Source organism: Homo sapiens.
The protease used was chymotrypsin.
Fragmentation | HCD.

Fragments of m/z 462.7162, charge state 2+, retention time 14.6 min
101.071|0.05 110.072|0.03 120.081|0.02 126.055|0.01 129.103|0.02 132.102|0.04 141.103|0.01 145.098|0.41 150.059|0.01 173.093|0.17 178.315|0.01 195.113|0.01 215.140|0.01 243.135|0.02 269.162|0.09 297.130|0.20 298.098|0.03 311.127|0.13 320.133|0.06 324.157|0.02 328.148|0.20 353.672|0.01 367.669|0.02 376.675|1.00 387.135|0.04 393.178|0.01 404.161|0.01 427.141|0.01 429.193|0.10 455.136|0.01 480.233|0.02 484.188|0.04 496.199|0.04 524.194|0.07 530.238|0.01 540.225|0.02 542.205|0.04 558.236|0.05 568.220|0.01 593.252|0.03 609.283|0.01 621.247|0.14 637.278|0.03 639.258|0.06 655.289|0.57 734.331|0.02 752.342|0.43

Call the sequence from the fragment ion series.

Precursor at m/z 462.7162 and 2+, hence neutral mass 923.418 Da.

y ladder from the C-terminus, baseline water + proton = 19.018:
y1 132.102: +113.084 = L/I
y2 269.162: +137.060 = H
y3 429.193: +160.031 = C(+57.02)
y4 558.236: +129.043 = E
y5 655.289: +97.053 = P
y6 752.342: +97.053 = P
Subtracting the last y ion from MH+: 172.08 = perhaps A + T (order unknown)

What the steps support is [gap 172.08]PPEC[+57.0215]HL; they leave the rest open. Mass does not tell L from I, so L stands for either.

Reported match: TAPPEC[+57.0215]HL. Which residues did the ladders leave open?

TA weighs 172.085, for the gap of 172.08.
Peptide mass: 923.417 Da (calculated).

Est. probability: 99%
Ion assignments: 110.072 -> immonium H, 132.102 -> y1, 145.098 -> a2, 173.093 -> b2, 195.113 -> PP internal, 269.162 -> y2, 298.098 -> C[+57.0215]H internal, 324.157 -> PPE internal, 328.148 -> y5²⁺, 367.669 -> y6-H2O²⁺, 376.675 -> y6²⁺, 387.135 -> PEC[+57.0215] internal, 427.141 -> EC[+57.0215]H internal, 429.193 -> y3, 484.188 -> PPEC[+57.0215] internal, 524.194 -> PEC[+57.0215]H internal, 540.225 -> y4-H2O, 558.236 -> y4, 621.247 -> PPEC[+57.0215]H internal, 637.278 -> y5-H2O, 655.289 -> y5, 734.331 -> y6-H2O, 752.342 -> y6